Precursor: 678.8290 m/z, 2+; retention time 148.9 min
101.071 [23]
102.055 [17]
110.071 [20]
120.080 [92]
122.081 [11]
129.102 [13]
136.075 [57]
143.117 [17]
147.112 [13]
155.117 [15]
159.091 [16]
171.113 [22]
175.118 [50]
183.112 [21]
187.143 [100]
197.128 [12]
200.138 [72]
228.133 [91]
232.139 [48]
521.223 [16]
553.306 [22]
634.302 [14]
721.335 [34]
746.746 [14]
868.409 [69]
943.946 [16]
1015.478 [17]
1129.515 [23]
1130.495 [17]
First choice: NLNFFSISSDGR
Reliability: 0.99
Close rivals: none found
Modified residues: none | Molecular formula: C59H89N17O20 | Theoretical neutral mass: 1355.6470 Da | Backbone bonds with an ion: 8 of 11 | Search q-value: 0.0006 | Precursor neutral mass: 1355.643 Da
Assignments:
* 120.080 = imm(F)
* 175.118 = y1
* 200.138 = a2
* 228.133 = b2
* 232.139 = y2
* 521.223 = y5
* 634.302 = y6
* 721.335 = y7
* 868.409 = y8
* 1015.478 = y9
* 1129.515 = y10

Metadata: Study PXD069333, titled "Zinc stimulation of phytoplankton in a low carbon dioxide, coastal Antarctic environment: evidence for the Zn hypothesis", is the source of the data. Shipboard incubation experiments with natural coastal Antarctic phytoplankton communities tested whether zinc, iron and vitamin B12 limit growth. Seawater was amended with iron, zinc, B12, combinations, or the iron chelator desferrioxamine B, and the biomass was analysed by metaproteomics to detect zinc and iron stress proteins. Proteins were digested with trypsin. Acquisition instrument: Orbitrap Fusion.